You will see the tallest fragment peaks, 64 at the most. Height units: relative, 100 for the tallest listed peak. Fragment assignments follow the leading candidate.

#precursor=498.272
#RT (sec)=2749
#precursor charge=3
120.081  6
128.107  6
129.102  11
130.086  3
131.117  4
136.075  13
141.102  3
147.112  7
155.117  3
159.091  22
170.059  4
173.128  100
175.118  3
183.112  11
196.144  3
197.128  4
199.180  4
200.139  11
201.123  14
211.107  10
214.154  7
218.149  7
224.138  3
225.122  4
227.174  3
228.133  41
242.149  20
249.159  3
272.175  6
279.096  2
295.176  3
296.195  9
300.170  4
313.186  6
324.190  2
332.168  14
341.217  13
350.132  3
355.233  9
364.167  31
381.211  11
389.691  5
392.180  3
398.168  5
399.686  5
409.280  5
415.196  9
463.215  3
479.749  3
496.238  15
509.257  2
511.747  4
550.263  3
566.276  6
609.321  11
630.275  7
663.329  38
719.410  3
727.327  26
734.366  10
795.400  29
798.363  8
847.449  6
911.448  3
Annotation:
  175.118 y1 +R
  630.275 y6
  727.327 y7 +P
  364.167 y7 2+
  798.363 y8 +A
  399.686 y8 2+
  911.448 y9 +L
  228.133 b2 +LN
  341.217 b3 +L
  509.257 y5-CH4SO
  566.276 y6-CH4SO
  663.329 y7-CH4SO
  332.168 y7-CH4SO 2+
  734.366 y8-CH4SO
  847.449 y9-CH4SO
  511.747 y10-NH3 2+
  211.107 b2-NH3
  324.190 b3-NH3
  200.139 a2
  313.186 internal QLA
  355.233 internal LLQ
Top hit: LNLLQLAPGGHM[+15.9949]GR, probability 99%
PTMs: oxidation on M12; Theoretical neutral mass: 1491.7980 Da; Bond coverage: 7 of 13; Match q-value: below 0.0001; Observed mass: 1491.794 Da; Order not fixed by the main ion series: L1-N2, L4-Q5, G9-G13

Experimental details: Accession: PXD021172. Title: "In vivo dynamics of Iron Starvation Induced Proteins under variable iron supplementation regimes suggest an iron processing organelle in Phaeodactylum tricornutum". Organism(s): Phaeodactylum tricornutum. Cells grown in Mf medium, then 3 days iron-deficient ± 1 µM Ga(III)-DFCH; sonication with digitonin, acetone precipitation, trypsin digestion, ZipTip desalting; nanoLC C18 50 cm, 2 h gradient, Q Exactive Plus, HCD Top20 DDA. Sample conditions: material: cells. Proteolytic enzyme: trypsin. MS instrument: Q Exactive Plus.